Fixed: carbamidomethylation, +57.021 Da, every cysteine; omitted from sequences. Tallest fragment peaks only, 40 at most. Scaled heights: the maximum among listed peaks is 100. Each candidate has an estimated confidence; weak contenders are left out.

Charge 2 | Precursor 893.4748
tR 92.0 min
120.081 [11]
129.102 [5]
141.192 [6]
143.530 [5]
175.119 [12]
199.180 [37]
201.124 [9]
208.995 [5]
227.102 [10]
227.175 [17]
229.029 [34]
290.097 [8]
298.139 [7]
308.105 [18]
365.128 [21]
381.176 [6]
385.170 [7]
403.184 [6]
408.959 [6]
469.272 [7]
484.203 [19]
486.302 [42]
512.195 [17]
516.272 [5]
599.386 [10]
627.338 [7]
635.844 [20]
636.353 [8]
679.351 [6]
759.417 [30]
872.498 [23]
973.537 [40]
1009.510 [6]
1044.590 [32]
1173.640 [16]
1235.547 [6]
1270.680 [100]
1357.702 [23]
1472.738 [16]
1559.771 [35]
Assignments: y11 = 1270.680; y4 = 486.302; y8 = 973.537; a2 = 199.180; y14 = 1559.771; y9 = 1044.590; y6 = 759.417; y12 = 1357.702; y7 = 872.498; y11 2+ = 635.844; b2 = 227.175; y13 = 1472.738; y10 = 1173.640; y1 = 175.119; PE internal = 227.102; y5 = 599.386; LS internal = 201.124; SDS internal = 290.097; y11-NH3 2+ = 627.338; y4-NH3 = 469.272; SPEA internal = 385.170; PEA internal = 298.139; b10-H2O = 1009.510; LSDS internal = 403.184; y12 2+ = 679.351; b5 = 516.272
Call: LLSDSPEATLCLPLTR, secure, 99%
PTMs: only the fixed ones | Precursor error: +0.5 ppm | Share of listed intensity explained: 76% | Bonds covered: 12 of 15 | Neutral mass: 1784.935 Da

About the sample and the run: Sample species: Homo sapiens. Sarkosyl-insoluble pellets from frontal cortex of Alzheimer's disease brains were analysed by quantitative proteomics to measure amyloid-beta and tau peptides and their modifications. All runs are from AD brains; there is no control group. Sample details: material: frontal cortex; clinical group: Alzheimer's disease. The protease used was trypsin. Mass spectrometer Orbitrap Eclipse, fragmentation HCD.